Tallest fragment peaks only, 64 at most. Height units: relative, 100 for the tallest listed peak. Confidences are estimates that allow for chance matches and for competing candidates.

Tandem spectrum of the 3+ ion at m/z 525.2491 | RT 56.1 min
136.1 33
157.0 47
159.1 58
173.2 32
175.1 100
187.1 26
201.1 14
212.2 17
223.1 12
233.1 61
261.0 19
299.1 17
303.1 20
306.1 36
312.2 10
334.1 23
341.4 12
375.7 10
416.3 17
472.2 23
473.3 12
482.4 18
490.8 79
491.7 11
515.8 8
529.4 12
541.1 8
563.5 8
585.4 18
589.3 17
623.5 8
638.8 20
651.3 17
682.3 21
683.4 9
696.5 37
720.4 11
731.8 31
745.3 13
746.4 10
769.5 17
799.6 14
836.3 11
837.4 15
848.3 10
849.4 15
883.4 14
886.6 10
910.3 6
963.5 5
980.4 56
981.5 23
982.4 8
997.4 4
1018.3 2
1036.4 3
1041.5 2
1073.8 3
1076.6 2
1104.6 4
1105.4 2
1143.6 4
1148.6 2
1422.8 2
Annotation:
175.1  y1
312.2  y2
585.4  y4
682.3  y5
769.5  y6
883.4  y7
980.4  y8
490.8  y8 2+
1143.6  y9
334.1  b2
963.5  y8-NH3
563.5  y9-H2O 2+
306.1  a2
157.0  y2 2+ or y1-H2O
136.1  imm(Y)
159.1  imm(W)
683.4  y5 isotope
981.5  y8 isotope
Top hit: FWPYPNSPSWHR (firm, 99%)
Modified residues: none
Chemical formula: C77H96N20O17
Calculated monoisotopic mass: 1572.7262 Da
Precursor error: -0.5 ppm
Intensity explained: 47%
Bond coverage: 9 of 11
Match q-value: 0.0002
Protein: Pleckstrin homology domain-containing family A member 6 (Plekha6, Q7TQG1)
Location: 829-840
Protein's organism: Mus musculus

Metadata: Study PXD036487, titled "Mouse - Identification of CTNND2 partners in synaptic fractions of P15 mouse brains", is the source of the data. Sample organism: Mus musculus. Conditions of this sample: strain: Swiss; material: brain synaptic membrane fraction; time: postnatal day 15. The peptides result from digestion with trypsin. MS/MS on Orbitrap Fusion, fragmentation by HCD. MS2 resolution: low (0.5 m/z tolerance).